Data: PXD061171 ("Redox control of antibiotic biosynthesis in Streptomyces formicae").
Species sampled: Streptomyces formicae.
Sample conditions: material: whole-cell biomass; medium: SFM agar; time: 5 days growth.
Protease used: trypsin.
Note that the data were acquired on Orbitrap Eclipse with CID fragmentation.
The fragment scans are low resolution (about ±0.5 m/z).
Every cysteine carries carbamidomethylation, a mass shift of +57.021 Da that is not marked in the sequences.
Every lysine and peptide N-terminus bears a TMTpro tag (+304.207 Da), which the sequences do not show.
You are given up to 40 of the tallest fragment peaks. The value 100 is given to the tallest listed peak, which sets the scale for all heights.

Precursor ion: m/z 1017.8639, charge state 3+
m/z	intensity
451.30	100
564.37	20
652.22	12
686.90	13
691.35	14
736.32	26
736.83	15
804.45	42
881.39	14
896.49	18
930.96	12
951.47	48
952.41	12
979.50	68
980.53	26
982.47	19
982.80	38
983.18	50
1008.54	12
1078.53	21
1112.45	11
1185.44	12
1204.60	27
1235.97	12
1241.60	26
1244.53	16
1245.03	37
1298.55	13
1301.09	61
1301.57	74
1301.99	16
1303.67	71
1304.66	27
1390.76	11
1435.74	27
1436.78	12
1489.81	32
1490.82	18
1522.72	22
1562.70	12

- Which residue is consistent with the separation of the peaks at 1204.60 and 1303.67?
  They sit 99.07 apart, and that matches valine (V) (residue mass 99.07).

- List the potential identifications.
  QEEIFGPVVSVSSFNDFDDAIK [0.99]

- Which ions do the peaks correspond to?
  451.30 (y1) | 564.37 (y2) | 691.35 (b3) | 736.32 (b11-H2O^2) | 804.45 (b4) | 951.47 (b5) | 952.41 (b5 iso1) | 1008.54 (b6) | 1204.60 (b8) | 1241.60 (y8) | 1245.03 (b20^2) | 1301.57 (b21^2) | 1303.67 (b9) | 1304.66 (b9 iso1) | 1390.76 (b10) | 1489.81 (b11) | 1490.82 (b11 iso1) | 1562.70 (y11)